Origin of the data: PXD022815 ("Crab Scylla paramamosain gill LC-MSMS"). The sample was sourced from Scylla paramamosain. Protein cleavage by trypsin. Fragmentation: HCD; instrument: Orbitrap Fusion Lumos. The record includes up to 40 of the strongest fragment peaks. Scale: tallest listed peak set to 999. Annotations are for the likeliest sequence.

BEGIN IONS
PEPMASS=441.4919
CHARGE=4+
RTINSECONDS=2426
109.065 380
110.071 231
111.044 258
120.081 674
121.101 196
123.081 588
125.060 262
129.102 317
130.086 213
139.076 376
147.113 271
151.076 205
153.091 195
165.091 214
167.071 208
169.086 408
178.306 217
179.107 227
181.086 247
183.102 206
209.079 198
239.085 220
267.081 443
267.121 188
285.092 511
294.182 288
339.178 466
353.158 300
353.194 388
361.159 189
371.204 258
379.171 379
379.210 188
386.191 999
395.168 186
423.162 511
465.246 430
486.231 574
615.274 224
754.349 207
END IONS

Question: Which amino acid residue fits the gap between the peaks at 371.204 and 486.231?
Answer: Gap: 115.027 | Match: aspartate (D) | Residue mass: 115.027

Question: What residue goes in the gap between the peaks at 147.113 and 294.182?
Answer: Measured gap 147.069 versus residue mass 147.068: a match to phenylalanine (F).

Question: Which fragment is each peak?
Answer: {"147.113": "y1", "294.182": "y2", "465.246": "y4", "371.204": "b3", "486.231": "b4", "615.274": "b5", "386.191": "b6++", "129.102": "y1-H2O", "130.086": "y1-NH3", "120.081": "b2-NH3++", "353.194": "b3-H2O", "754.349": "b6-NH3"}

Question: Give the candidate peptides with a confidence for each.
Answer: RVDDERIITSLGNFK
How sure: almost certain, 99%
Other possibilities: n/a

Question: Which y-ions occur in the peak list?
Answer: y1, y2 and y4.

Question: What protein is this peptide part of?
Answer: Tyrosinase copper-binding domain-containing protein (O3P69_015327, A0AAW0T3R8), residues 650 to 664.

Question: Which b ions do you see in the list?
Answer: b3, b4, b5 and b6.

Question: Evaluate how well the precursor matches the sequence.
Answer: The mass error is +0.6 ppm, as the calculated m/z is 441.4916.